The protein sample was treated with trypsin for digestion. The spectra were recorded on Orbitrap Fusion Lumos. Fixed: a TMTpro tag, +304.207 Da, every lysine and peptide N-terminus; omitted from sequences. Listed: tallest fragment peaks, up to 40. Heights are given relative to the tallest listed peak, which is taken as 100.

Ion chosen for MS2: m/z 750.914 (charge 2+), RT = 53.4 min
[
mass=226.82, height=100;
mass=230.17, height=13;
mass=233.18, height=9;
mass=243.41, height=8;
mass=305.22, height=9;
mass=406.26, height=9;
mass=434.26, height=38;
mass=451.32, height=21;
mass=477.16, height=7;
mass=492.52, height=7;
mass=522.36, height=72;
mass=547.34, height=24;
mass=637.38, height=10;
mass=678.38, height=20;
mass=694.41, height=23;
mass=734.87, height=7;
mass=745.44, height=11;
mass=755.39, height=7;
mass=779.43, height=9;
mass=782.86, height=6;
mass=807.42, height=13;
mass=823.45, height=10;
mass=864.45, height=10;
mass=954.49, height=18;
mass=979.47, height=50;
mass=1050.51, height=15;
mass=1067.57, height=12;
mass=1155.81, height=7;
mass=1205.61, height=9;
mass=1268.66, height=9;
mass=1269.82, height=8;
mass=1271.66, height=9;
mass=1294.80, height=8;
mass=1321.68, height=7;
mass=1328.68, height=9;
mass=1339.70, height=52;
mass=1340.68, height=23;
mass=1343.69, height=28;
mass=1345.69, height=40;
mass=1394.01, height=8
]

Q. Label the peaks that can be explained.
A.
451.32  y1+
522.36  y2+
637.38  y3+
694.41  y4+
823.45  y5+
954.49  y6+
1067.57  y7+
434.26  b1+
547.34  b2+
678.38  b3+
807.42  b4+
864.45  b5+
979.47  b6+
1050.51  b7+
406.26  a1+
779.43  a4+
305.22  tag ion

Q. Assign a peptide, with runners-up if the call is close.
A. ELMEGN(deam)AK (99%)

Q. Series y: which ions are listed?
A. y1, y2, y3, y4, y5, y6 and y7.

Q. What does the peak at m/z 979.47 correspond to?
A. For m/z 979.47, the assignment is b6+: the first 6 residues (ELMEGN), charge 1+.

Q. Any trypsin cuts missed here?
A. No missed sites.

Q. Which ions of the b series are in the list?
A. b1, b2, b3, b4, b5, b6 and b7.